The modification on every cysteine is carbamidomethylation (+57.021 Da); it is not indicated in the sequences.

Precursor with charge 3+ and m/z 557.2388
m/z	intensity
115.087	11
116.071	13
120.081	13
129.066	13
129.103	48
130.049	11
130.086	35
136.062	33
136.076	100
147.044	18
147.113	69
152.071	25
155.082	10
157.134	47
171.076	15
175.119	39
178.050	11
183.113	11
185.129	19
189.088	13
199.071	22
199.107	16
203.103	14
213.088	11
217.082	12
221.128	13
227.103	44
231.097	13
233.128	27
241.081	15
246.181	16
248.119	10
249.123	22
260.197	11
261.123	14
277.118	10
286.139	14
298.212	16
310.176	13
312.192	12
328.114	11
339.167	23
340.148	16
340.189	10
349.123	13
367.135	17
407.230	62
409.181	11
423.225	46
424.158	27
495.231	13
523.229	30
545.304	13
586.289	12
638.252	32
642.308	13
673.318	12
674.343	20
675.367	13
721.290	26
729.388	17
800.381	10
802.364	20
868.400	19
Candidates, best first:
1) DNHGVDTEESYP[Oxidation]YK - 75%
Fragment assignments:
115.087	11	?
116.071	13	?
120.081	13	?
129.066	13	?
129.103	48	y1-H2O
130.049	11	?
130.086	35	y1-NH3
136.062	33	?
136.076	100	imm. Y
147.044	18	?
147.113	69	y1
152.071	25	?
155.082	10	?
157.134	47	?
171.076	15	?
175.119	39	?
178.050	11	?
183.113	11	?
185.129	19	?
189.088	13	?
199.071	22	?
199.107	16	?
203.103	14	?
213.088	11	?
217.082	12	?
221.128	13	?
227.103	44	?
231.097	13	?
233.128	27	?
241.081	15	?
246.181	16	?
248.119	10	?
249.123	22	?
260.197	11	?
261.123	14	?
277.118	10	?
286.139	14	?
298.212	16	?
310.176	13	y2
312.192	12	?
328.114	11	?
339.167	23	?
340.148	16	?
340.189	10	?
349.123	13	b3-H2O
367.135	17	b3
407.230	62	?
409.181	11	HGVD internal
423.225	46	y3
424.158	27	b4
495.231	13	a5
523.229	30	b5
545.304	13	?
586.289	12	y4
638.252	32	b6
642.308	13	?
673.318	12	y5
674.343	20	?
675.367	13	?
721.290	26	b7-H2O
729.388	17	?
800.381	10	?
802.364	20	y6
868.400	19	?

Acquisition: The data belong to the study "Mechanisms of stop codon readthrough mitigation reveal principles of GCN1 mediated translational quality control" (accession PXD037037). Species in the dataset: Caenorhabditis elegans and Homo sapiens. enzyme=trypsin. Peptides were fragmented with HCD and the spectra were recorded on Q Exactive HF.